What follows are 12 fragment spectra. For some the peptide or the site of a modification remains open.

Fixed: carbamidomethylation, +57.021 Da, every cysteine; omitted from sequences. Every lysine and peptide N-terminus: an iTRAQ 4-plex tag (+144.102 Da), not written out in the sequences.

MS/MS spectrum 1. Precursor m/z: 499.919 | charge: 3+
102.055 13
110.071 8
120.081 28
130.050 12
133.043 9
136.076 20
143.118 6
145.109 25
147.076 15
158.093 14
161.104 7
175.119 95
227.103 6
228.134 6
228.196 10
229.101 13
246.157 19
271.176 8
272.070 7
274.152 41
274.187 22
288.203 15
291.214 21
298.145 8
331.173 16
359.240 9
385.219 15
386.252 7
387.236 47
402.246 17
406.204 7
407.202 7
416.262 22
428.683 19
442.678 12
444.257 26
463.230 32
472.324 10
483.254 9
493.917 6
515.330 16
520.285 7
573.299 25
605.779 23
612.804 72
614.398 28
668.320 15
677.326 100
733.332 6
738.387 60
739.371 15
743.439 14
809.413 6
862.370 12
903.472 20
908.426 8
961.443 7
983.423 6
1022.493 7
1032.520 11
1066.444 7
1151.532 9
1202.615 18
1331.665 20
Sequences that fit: {"EGIECEVINLR, carrying a sodium ion in place of a proton (+21.982 Da) at an undetermined site": "good, 90%"}
Labelled peaks: 102.055 (imm(E)), 133.043 (imm(C(cam))), 145.109 (intact tag), 158.093 (y1-NH3+), 175.119 (y1+), 228.134 (IN internal), 246.157 (a1+), 271.176 (y2-NH3+), 274.152 (b1+), 288.203 (y2+), 331.173 (b2+), 385.219 (y3-NH3+), 402.246 (y3+), 416.262 (a3+), 444.257 (b3+), 463.230 (y7++), 493.917 (p-H2O+++), 515.330 (y4+), 573.299 (b4+), 612.804 (y10++), 614.398 (y5+), 733.332 (b5+), 908.426 (y7-NH3+), 983.423 (b7+)

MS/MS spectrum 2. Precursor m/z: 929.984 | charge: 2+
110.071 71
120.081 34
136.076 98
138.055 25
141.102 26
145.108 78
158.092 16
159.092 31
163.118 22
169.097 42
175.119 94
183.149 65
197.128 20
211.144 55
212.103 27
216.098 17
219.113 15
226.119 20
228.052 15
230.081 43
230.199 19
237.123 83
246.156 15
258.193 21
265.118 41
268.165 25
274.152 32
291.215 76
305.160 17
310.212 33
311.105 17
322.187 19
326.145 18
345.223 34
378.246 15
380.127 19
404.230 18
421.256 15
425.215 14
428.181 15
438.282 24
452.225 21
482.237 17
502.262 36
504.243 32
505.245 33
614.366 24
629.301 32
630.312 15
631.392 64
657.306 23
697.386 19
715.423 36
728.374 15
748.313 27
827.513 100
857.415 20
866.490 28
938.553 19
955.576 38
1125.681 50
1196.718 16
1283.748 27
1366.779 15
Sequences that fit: {"IEDSQPFSLCVFK isolated at M+1": "tentative, 45%", "EALRPCRSESPSLGR": "speculative, 20%"}
More than one peptide fits the precursor and some of the fragments.
Labelled peaks (top candidate): 120.081 (imm(F)), 145.108 (intact tag), 230.199 (a1+), 258.193 (b1+), 291.215 (y1+), 421.256 (y2-NH3+), 438.282 (y2+), 502.262 (b3+), 697.386 (y4+)

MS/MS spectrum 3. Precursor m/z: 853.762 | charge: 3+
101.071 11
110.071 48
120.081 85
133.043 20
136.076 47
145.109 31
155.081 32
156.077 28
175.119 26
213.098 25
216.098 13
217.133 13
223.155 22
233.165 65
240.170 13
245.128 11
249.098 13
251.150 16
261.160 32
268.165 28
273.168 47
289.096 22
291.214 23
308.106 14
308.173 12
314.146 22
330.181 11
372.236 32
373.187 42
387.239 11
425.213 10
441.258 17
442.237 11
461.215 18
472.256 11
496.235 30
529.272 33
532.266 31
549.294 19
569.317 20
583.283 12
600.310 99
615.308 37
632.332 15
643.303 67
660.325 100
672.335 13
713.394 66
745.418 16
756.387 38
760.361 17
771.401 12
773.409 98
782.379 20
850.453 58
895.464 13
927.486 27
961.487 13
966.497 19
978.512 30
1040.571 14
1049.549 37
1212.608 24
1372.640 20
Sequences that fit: {"QVCQLPGLFCYAQHIASID[Dehydrated]GR": "fair, 80%", "QVCQLPGLFCYAQHIAS[Dehydrated]IDGR": "speculative, 5%"}
The peaks do not settle the modification site.
Labelled peaks (top candidate): 101.071 (imm(Q)), 110.071 (imm(H)), 120.081 (imm(F)), 133.043 (imm(C(cam))), 136.076 (imm(Y)), 145.109 (intact tag), 155.081 (PG internal), 156.077 (y3-H2O++), 175.119 (y1+), 223.155 (HI-CO internal), 233.165 (LF-CO internal), 251.150 (HI internal), 261.160 (LF internal), 268.165 (LPG internal), 273.168 (b1+), 289.096 (CQ internal), 308.106 (FC internal), 372.236 (b2+), 425.213 (y4-NH3+), 442.237 (y4+), 529.272 (y5+), 532.266 (b3+), 583.283 (y6-NH3+), 600.310 (y6+), 632.332 (a4+), 643.303 (b4-NH3+), 660.325 (b4+), 713.394 (y7+), 745.418 (a5+), 756.387 (b5-NH3+), 760.361 (y13++), 773.409 (b5+), 850.453 (y8+), 927.486 (b7+), 961.487 (y9-NH3+), 978.512 (y9+), 1040.571 (b8+), 1049.549 (y10+), 1212.608 (y11+), 1372.640 (y12+)

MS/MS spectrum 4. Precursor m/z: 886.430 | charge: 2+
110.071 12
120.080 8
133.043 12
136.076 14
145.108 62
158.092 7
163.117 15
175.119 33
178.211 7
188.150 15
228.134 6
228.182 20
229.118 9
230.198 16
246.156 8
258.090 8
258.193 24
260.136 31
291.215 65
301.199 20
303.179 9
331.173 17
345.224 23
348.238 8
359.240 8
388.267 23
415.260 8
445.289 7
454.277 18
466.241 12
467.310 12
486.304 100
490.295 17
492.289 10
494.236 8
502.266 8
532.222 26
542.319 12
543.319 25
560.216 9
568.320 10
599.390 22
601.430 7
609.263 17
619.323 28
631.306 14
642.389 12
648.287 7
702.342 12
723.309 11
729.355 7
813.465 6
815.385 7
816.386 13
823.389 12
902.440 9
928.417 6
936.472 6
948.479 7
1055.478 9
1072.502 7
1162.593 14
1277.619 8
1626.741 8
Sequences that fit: {"DAYDNVTLDMELAR isolated at M+2": "firm, 98%"}
Labelled peaks: 136.076 (imm(Y)), 145.108 (intact tag), 158.092 (y1-NH3+), 175.119 (y1+), 246.156 (y2+), 260.136 (b1+), 303.179 (a2+), 331.173 (b2+), 359.240 (y3+), 466.241 (a3+), 494.236 (b3+), 609.263 (b4+), 619.323 (y5+), 723.309 (b5+), 948.479 (y8+)

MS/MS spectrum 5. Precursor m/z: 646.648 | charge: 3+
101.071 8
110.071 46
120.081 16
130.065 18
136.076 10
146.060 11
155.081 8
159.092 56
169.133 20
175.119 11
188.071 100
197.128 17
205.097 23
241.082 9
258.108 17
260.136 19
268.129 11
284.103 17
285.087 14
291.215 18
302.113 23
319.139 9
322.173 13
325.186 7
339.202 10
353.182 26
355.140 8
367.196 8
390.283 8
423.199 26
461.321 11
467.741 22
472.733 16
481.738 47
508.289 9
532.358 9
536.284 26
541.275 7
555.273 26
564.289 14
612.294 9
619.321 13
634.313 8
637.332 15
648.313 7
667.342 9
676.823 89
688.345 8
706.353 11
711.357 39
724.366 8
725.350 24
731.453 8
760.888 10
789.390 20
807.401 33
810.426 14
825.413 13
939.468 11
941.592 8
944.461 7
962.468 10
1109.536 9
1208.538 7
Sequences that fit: {"DYITSTHFWGPVANW": "firm, 99%"}
Labelled peaks: 110.071 (imm(H)), 120.081 (imm(F)), 136.076 (imm(Y)), 155.081 (GP internal), 159.092 (imm(W)), 169.133 (PV-CO internal), 197.128 (PV internal), 205.097 (y1+), 260.136 (b1+), 302.113 (y2-NH3+), 319.139 (y2+), 325.186 (GPVA internal), 423.199 (b2+), 472.733 (b7-H2O++), 481.738 (b7++), 508.289 (a3+), 536.284 (b3+), 555.273 (b8++), 619.321 (b4-H2O+), 637.332 (b4+), 648.313 (b9++), 676.823 (b10++), 706.353 (b5-H2O+), 724.366 (b5+), 725.350 (b11++), 807.401 (b6-H2O+), 825.413 (b6+), 944.461 (b7-H2O+), 962.468 (b7+), 1109.536 (b8+)

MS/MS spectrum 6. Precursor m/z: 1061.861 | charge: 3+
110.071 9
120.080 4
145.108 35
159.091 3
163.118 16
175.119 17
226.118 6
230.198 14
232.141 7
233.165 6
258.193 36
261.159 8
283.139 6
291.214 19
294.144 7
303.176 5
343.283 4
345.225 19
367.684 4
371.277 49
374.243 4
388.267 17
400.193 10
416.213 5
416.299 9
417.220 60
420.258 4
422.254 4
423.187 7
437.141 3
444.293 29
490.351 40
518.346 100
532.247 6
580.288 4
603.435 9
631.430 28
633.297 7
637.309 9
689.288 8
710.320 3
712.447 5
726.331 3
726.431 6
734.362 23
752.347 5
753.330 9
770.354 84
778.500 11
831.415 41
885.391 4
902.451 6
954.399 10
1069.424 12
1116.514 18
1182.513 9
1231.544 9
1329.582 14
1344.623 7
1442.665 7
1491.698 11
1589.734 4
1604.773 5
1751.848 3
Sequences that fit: {"SLVPGQPQLNVCNQAVMNWAPPGCEK isolated at M+1": "speculative, 30%", "SLVPGQPQLN[Deamidated]VCNQAVMNWAPPGCEK": "speculative, 20%", "SLVPGQPQLNVCN[Deamidated]QAVMNWAPPGCEK": "speculative, 20%", "SLVPGQPQLNVCNQAVMN[Deamidated]WAPPGCEK": "speculative, 10%"}
The 1 Da shift has two readings: isotope or deamidation.
Labelled peaks (top candidate): 145.108 (intact tag), 159.091 (imm(W)), 232.141 (b1+), 283.139 (PGQ internal), 291.214 (y1+), 345.225 (b2+), 367.684 (y5++), 416.213 (y6++), 416.299 (a3+), 420.258 (y2+), 444.293 (b3+), 580.288 (y3+), 637.309 (y4+), 726.431 (b6+), 734.362 (y5+), 831.415 (y6+), 902.451 (y7+)

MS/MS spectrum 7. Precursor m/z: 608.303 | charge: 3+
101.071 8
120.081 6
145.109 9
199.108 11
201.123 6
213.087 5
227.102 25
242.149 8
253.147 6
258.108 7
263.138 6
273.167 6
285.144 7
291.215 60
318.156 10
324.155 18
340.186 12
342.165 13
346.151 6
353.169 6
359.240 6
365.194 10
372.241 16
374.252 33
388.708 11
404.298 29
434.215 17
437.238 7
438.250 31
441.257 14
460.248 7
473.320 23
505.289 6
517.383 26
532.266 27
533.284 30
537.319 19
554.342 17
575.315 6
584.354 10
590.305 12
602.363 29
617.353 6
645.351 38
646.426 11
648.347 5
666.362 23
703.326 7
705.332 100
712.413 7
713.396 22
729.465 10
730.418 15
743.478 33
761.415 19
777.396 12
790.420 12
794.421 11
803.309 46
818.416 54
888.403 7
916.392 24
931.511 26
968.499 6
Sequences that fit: {"GYS[Phospho]VGDLLQEVM[Oxidation]K": "firm, 99%"}
Labelled peaks: 101.071 (imm(Q)), 145.109 (intact tag), 242.149 (LQ internal), 258.108 (QE internal), 291.215 (y1+), 365.194 (b2+), 374.252 (y2-CH4SO+), 388.708 (y5-H2O++), 434.215 (b3-H3PO4+), 438.250 (y2+), 473.320 (y3-CH4SO+), 533.284 (b4-H3PO4+), 537.319 (y3+), 590.305 (b5-H3PO4+), 602.363 (y4-CH4SO+), 648.347 (y4-H2O+), 666.362 (y4+), 705.332 (b6-H3PO4+), 730.418 (y5-CH4SO+), 777.396 (y5-NH3+), 794.421 (y5+), 803.309 (b6+), 818.416 (b7-H3PO4+), 888.403 (a7+), 916.392 (b7+)

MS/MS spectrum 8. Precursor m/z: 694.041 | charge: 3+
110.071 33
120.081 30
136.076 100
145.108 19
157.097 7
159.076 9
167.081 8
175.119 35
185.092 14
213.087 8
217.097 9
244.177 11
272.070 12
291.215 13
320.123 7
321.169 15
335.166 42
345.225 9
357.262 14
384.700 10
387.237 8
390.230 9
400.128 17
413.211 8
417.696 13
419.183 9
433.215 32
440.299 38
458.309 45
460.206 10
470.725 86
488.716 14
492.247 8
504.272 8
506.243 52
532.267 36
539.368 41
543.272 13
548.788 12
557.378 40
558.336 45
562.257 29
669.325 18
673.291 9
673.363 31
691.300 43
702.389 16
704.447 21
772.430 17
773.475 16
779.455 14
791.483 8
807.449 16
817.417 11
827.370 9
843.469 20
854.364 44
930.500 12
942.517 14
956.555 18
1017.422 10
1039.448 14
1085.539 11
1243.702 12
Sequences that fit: {"CGGLHVGDAILAVN[Deamidated]GVNLR": "firm, 99%"}
Labelled peaks: 110.071 (imm(H)), 145.108 (intact tag), 175.119 (y1+), 335.166 (b5++), 384.700 (b6++), 413.211 (b7++), 419.183 (b3+), 470.725 (b8++), 504.272 (a4+), 506.243 (b9++), 532.267 (b4+), 558.336 (y5+), 669.325 (b5+), 673.363 (y6+), 772.430 (y7+), 843.469 (y8+), 956.555 (y9+)

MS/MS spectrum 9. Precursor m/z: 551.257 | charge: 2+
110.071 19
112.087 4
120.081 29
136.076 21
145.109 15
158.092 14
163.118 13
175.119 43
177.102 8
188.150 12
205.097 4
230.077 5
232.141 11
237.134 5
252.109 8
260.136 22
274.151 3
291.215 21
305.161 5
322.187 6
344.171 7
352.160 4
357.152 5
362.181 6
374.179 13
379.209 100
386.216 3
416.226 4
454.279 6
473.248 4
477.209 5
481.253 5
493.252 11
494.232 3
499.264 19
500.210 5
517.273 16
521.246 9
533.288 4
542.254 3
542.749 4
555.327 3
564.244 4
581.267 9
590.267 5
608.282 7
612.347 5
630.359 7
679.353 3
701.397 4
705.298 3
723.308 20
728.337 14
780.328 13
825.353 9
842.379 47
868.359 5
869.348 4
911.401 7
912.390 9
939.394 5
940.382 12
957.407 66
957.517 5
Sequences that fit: {"N[Deamidated]NFSDGFR": "firm, 99%"}
Labelled peaks: 112.087 (imm(R-NH3)), 120.081 (imm(F)), 145.109 (intact tag), 158.092 (y1-NH3+), 175.119 (y1+), 177.102 (GF-CO internal), 205.097 (GF internal), 232.141 (a1+), 260.136 (b1+), 305.161 (y2-NH3+), 322.187 (y2+), 357.152 (b2-NH3+), 362.181 (y3-NH3+), 374.179 (b2+), 379.209 (y3+), 477.209 (y4-NH3+), 493.252 (a3+), 494.232 (y4+), 521.246 (b3+), 542.254 (p-H2O++), 542.749 (p-NH3++), 564.244 (y5-NH3+), 581.267 (y5+), 590.267 (b4-H2O+), 608.282 (b4+), 705.298 (b5-H2O+), 723.308 (b5+), 728.337 (y6+), 780.328 (b6+), 825.353 (y7-NH3+), 842.379 (y7+)

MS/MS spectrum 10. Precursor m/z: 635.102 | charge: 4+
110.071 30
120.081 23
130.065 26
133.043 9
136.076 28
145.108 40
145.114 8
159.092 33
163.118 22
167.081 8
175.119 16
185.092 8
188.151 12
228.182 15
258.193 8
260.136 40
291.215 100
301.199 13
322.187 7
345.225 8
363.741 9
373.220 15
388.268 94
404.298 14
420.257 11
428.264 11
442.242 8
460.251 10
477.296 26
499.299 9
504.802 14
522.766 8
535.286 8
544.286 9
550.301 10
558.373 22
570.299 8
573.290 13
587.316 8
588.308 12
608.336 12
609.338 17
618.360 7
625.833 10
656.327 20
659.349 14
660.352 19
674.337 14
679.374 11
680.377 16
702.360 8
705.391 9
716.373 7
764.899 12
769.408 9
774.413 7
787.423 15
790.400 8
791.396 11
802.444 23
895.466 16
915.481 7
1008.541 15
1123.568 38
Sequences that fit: {"YLESVKPFANEDEYKK isolated at M+1": "fair, 65%"}
Labelled peaks: 120.081 (imm(F)), 136.076 (imm(Y)), 145.108 (intact tag), 291.215 (y1+), 363.741 (y3++), 428.264 (y4++), 504.802 (b6++), 550.301 (b3+), 716.373 (y9++), 764.899 (y10++)

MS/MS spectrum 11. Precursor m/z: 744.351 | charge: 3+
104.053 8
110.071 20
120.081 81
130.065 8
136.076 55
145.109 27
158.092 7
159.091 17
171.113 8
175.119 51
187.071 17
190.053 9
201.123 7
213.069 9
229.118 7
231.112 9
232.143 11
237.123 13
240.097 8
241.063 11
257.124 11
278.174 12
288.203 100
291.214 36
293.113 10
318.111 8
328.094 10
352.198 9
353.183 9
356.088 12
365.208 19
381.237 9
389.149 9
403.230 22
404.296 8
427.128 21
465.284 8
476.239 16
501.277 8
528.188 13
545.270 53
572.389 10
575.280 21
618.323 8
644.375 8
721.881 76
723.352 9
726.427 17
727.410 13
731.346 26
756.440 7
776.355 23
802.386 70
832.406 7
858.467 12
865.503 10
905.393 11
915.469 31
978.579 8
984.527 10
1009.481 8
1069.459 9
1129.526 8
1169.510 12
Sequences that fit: {"SPTDWALFTYEGNSN[Deamidated]DIR": "fair, 80%", "SPTDWALFTYEGN[Deamidated]SNDIR": "speculative, 15%"}
The peaks do not settle the modification site.
Labelled peaks (top candidate): 120.081 (imm(F)), 136.076 (imm(Y)), 145.109 (intact tag), 158.092 (y1-NH3+), 159.091 (imm(W)), 175.119 (y1+), 187.071 (EG internal), 201.123 (DI-CO internal), 229.118 (DI internal), 232.143 (b1+), 288.203 (y2+), 293.113 (YE internal), 403.230 (y3+), 545.270 (b4+), 731.346 (b5+), 776.355 (y7+), 802.386 (b6+), 905.393 (y8+), 915.469 (b7+), 1169.510 (y10+)

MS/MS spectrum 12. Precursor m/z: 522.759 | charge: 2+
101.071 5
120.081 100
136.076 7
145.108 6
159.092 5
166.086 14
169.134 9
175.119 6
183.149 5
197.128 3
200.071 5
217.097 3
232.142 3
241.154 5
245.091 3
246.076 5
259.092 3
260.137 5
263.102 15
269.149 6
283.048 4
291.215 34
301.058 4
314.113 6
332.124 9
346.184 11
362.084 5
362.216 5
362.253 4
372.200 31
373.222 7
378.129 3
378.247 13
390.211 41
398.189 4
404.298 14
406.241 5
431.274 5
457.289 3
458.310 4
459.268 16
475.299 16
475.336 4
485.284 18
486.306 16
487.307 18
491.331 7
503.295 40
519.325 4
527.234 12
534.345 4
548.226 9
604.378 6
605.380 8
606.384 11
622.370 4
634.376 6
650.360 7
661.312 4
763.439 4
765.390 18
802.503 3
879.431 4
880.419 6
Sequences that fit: {"SGTIFDNF": "firm, 98%"}
Labelled peaks: 120.081 (imm(F)), 145.108 (intact tag), 166.086 (y1+), 232.142 (b1+), 263.102 (y2-NH3+), 362.216 (a3+), 372.200 (b3-H2O+), 378.129 (y3-NH3+), 390.211 (b3+), 475.299 (a4+), 485.284 (b4-H2O+), 503.295 (b4+), 622.370 (a5+), 650.360 (b5+), 765.390 (b6+), 879.431 (b7+)

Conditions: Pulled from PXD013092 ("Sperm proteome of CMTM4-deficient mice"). The sample comes from Mus musculus. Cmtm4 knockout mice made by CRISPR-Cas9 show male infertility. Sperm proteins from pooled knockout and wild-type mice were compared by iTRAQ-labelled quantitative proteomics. Conditions of this sample: material: sperm; itraq mix: Cmtm4 knockout and wild type. Proteins were digested with trypsin. These spectra were measured on Q Exactive.